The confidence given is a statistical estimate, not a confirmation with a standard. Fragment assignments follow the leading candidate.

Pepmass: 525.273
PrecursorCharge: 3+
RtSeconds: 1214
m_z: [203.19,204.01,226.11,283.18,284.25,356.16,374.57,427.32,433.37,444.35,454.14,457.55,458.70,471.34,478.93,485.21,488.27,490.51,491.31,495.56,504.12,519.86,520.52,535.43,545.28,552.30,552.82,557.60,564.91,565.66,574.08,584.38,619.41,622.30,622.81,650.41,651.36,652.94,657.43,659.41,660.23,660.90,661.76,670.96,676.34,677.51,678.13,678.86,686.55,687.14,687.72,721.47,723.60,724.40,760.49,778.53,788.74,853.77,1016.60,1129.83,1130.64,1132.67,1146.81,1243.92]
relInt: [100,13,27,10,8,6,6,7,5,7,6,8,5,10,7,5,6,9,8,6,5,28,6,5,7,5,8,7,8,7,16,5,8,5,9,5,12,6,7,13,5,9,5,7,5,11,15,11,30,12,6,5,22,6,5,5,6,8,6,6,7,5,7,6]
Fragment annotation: 203.19: y2 | 226.11: b2-NH3 | 356.16: b3 | 427.32: y9^2+ | 471.34: b4 | 485.21: y5 | 490.51: b14^3+ | 545.28: b10^2+ | 552.30: y11^2+ | 564.91: b11-H2O^2+ | 574.08: b11^2+ | 584.38: b5 | 622.81: b12^2+ | 659.41: y7 | 660.23: y7 isotope | 677.51: b13-H2O^2+ | 686.55: b13^2+ | 721.47: b6 | 723.60: y14^2+ | 760.49: b7-H2O | 778.53: b7 | 1146.81: b11
Best hit: KNIDLHGHSSGPKPS
Estimated confidence: very strong, 99%
Elemental formula: C67H108N22O22
Monoisotopic mass: 1572.8009 Da
Explained intensity: 50%
Bond coverage: 12 of 14
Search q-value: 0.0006
Precursor neutral mass: 1572.797 Da
Cleavage: one end was not made by the enzyme
Residues whose order the peaks leave open: N2-I3

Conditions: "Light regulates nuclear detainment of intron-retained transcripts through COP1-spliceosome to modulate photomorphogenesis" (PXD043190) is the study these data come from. Sampled organism(s): Arabidopsis thaliana. Conditions of this sample: genotype: DCS4 overexpression (Flag tag); treatment: immunoprecipitation bait DCS4 (Flag tag). Peptides were produced with trypsin as the protease. MS2 spectra: HCD, acquired on Orbitrap Fusion. Expect fragment mass errors of up to 0.5 m/z.